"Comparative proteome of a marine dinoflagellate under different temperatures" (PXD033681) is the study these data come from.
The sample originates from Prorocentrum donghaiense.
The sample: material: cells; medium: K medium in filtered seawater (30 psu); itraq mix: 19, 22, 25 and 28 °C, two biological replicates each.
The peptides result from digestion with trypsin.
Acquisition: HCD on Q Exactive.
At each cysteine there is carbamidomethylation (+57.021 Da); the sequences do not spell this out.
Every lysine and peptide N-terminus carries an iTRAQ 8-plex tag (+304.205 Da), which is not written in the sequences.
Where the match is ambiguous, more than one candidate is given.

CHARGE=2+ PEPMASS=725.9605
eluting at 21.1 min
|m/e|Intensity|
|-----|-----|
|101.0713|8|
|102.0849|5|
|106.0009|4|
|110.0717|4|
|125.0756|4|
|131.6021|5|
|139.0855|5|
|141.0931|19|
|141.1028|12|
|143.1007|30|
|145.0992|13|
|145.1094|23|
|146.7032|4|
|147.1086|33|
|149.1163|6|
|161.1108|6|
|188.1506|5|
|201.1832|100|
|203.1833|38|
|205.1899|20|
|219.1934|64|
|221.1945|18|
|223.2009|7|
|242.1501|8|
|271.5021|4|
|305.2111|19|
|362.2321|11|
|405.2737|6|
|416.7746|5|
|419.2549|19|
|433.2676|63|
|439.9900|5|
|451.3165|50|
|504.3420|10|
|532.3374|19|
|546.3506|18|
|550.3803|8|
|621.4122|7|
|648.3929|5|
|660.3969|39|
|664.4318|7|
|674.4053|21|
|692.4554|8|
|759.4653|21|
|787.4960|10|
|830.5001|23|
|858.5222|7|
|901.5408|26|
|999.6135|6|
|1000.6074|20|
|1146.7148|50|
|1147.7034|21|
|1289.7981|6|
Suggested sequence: GGLQVAAVK
Confidence: very high, 99%
Runners-up: n/a
Mods: only the fixed ones
Monoisotopic mass: 1449.9129 Da
Error: -4.4 ppm
Bonds covered: 8 of 8
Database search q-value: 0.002
Observed mass: 1449.906 Da
Fragment ions: [(101.0713, "imm. Q"), (242.1501, "int(VAA)"), (305.2111, "whole tag"), (362.2321, "b1"), (419.2549, "b2"), (451.3165, "y1"), (504.3420, "a3"), (532.3374, "b3"), (550.3803, "y2"), (621.4122, "y3"), (660.3969, "b4"), (692.4554, "y4"), (759.4653, "b5"), (830.5001, "b6"), (901.5408, "b7"), (1000.6074, "b8")]